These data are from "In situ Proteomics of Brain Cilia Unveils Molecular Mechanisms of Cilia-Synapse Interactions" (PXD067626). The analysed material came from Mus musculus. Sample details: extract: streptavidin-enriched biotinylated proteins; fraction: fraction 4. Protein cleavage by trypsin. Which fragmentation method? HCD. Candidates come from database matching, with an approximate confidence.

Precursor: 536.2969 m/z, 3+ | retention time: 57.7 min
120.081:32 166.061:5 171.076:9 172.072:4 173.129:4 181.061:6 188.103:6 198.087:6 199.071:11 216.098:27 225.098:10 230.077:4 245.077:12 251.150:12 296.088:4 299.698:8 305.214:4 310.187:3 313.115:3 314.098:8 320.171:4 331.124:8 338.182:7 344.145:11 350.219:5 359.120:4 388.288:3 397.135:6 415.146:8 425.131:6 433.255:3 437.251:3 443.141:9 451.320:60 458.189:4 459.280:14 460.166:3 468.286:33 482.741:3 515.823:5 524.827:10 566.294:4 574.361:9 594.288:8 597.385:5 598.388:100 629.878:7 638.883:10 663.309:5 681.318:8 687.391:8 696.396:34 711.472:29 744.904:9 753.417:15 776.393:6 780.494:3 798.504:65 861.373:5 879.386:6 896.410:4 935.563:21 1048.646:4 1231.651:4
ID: TNDEVIHSIFK(+304.21) (confidence 99%)
Modifications: a TMTpro tag on K11
Matched intensity: 86%
From protein: Transportin-3 (Tnpo3, Q6P2B1)
Position in protein: 356-366
Stretches of unproven order: none
Ion assignments:
y2: 598.388
y4: 798.504
y1: 451.320
y9²⁺: 696.396
y5²⁺: 468.286
Imm-F: 120.081
y3: 711.472
b2: 216.098
y5: 935.563
y10²⁺: 753.417
y5-H2O²⁺: 459.280
int. IH: 251.150
int. DE: 245.077
b2-NH3: 199.071
int. DEV: 344.145
y6²⁺: 524.827
y8²⁺: 638.883
int. HS: 225.098
y10-NH3²⁺: 744.904
b4-NH3: 443.141
y7²⁺: 574.361
y9-H2O²⁺: 687.391
b3-NH3: 314.098
y2²⁺: 299.698
b3: 331.124
y8-H2O²⁺: 629.878
int. IHS: 338.182
a2: 188.103
b8-NH3: 879.386
b2-H2O: 198.087
int. VIH: 350.219
y6-H2O²⁺: 515.823
int. NDE: 359.120
int. ND: 230.077
b8: 896.410
int. NDEV: 458.189
y6: 1048.646
int. IHS-H2O: 320.171
tag ion: 305.214
y4-H2O: 780.494
int. VIHS: 437.251
b3-H2O: 313.115
b4: 460.166